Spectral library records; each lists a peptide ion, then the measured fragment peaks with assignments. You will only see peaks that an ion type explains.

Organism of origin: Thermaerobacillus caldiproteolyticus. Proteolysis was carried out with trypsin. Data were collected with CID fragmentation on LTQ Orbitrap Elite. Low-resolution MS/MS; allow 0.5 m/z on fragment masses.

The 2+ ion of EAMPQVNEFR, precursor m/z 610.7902
183.0 11 b2-18
201.0 31 b2
314.1 48 b3-18
322.2 58 y2
332.1 57 b3
445.4 999 y7^2
451.2 45 y3
510.9 203 y8^2
539.2 27 b5-18
565.3 184 y4
566.4 46 y4 M+1
638.3 67 b6-18
656.3 23 b6
664.3 60 y5
665.4 23 y5 M+1
881.4 32 b8-18
889.5 485 y7
890.5 204 y7 M+1
899.4 17 b8
1020.5 24 y8
1021.5 11 y8 M+1
How sure: very strong, 99%

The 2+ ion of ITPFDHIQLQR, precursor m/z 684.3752
544.4 42 y4
545.3 19 y4 M+1
577.5 999 y9^2
628.0 85 y10^2
657.5 27 y5
658.5 12 y5 M+1
675.6 339 p-18^2
711.4 13 b6
794.5 65 y6
795.5 19 y6 M+1
824.5 19 b7
909.7 29 y7
910.6 15 y7 M+1
952.5 10 b8
1153.7 56 y9
1154.7 37 y9 M+1
How sure: very strong, 99%

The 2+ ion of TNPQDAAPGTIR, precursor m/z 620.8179
446.3 16 y4
513.4 999 y10^2
543.4 144 y5
544.3 27 y5 M+1
611.9 41 p-18^2
614.3 49 y6
681.2 24 b7-17
685.4 24 y7
698.3 64 b7
699.5 17 b7 M+1
800.4 41 y8
801.4 17 y8 M+1
1025.5 57 y10
1026.5 27 y10 M+1
How sure: very strong, 99%

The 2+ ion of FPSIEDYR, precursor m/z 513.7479
217.1 101 a2
245.1 118 b2
321.2 26 y2-17
338.2 999 y2
427.2 42 b4-18
440.4 481 y7^2
453.2 40 y3
504.3 737 p-18^2
574.3 31 b5
582.3 164 y4
583.4 46 y4 M+1
671.4 93 b6-18
689.4 837 b6
690.3 259 b6 M+1
695.4 98 y5
696.3 27 y5 M+1
764.4 72 y6-18
782.4 394 y6
783.4 113 y6 M+1
How sure: very strong, 99%

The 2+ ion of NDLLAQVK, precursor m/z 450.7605
147.0 71 y1
202.0 59 a2
213.0 97 b2-17
228.0 340 y2-18
230.0 324 b2
246.1 273 y2
315.1 90 a3
343.1 999 b3
374.2 114 y3
439.2 108 b4-17
441.4 358 p-18^2
445.2 306 y4
456.1 58 b4
510.2 159 b5-17
527.3 223 b5
558.3 794 y5
671.4 677 y6
672.4 177 y6 M+1
754.3 71 b7
How sure: very strong, 99%